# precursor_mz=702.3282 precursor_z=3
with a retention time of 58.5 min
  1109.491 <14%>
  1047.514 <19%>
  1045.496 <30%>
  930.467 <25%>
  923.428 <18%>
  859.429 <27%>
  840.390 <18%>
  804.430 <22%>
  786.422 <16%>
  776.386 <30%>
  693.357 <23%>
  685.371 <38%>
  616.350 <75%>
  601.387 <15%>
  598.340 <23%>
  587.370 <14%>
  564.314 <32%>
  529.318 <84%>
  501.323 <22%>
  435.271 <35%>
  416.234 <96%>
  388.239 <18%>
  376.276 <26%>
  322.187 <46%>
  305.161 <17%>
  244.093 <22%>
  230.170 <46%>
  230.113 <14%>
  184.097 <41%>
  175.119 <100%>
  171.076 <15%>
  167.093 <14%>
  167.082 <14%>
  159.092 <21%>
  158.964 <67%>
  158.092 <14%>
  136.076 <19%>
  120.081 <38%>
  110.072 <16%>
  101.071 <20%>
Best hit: (tmt)-GEISSTQDAM(ox)M(ox)EEIFR
Match confidence: secure, 99%
Other possibilities: n/a
Monoisotopic mass: 2103.9656 Da | Error: -1.3 ppm | Matched intensity: 70% | Bonds covered: 11 of 15 | Protein's organism: Mus musculus | Order taken from the database: G1-E2, S5-T6, Q7-D8, A9-M10
Fragment assignments: 101.071 (immonium Q), 120.081 (immonium F), 158.092 (y(1)-NH3), 175.119 (y(1)), 230.113 (int. TQ), 230.170 (intact tag), 244.093 (int. QD), 305.161 (y(2)-NH3), 322.187 (y(2)), 388.239 (a(2)), 416.234 (b(2)), 435.271 (y(3)), 501.323 (a(3)), 529.318 (b(3)), 564.314 (y(4)), 598.340 (b(4)-H2O), 616.350 (b(4)), 685.371 (b(5)-H2O), 693.357 (y(5)), 786.422 (b(6)-H2O), 804.430 (b(6)), 840.390 (y(6)), 923.428 (y(7)-CH4SO), 1047.514 (b(8)), 1109.491 (y(9)-CH4SO)

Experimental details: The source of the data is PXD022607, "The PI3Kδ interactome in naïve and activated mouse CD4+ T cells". The sample material stems from Mus musculus. Protease used: trypsin. Acquisition: HCD on Q Exactive Plus.